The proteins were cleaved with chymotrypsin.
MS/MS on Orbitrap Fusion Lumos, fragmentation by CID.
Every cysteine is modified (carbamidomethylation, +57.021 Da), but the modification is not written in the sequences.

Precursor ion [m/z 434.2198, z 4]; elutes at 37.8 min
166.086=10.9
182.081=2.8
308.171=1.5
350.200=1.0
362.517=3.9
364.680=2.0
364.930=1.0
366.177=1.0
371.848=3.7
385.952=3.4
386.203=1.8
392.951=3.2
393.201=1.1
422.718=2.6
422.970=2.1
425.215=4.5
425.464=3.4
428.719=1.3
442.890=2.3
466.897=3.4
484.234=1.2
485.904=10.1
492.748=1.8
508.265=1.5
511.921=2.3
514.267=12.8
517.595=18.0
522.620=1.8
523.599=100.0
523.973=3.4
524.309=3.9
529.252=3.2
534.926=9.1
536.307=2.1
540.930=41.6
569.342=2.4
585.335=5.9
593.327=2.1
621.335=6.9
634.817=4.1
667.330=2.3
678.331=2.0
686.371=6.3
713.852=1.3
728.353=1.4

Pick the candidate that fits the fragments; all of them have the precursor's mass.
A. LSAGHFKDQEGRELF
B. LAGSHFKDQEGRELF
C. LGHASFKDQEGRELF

C, i.e. LGHASFKDQEGRELF.

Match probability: 0.99
Assigned peaks: 166.086: y1+, 621.335: y5+, 634.817: y10++, 678.331: y11++, 713.852: y12++, 540.930: y14+++, 308.171: b3+, 428.719: b8++, 492.748: b9++, 371.848: b10+++, 442.890: b12+++, 728.353: b13++, 485.904: b13+++, 523.599: b14+++, 484.234: b9-NH3++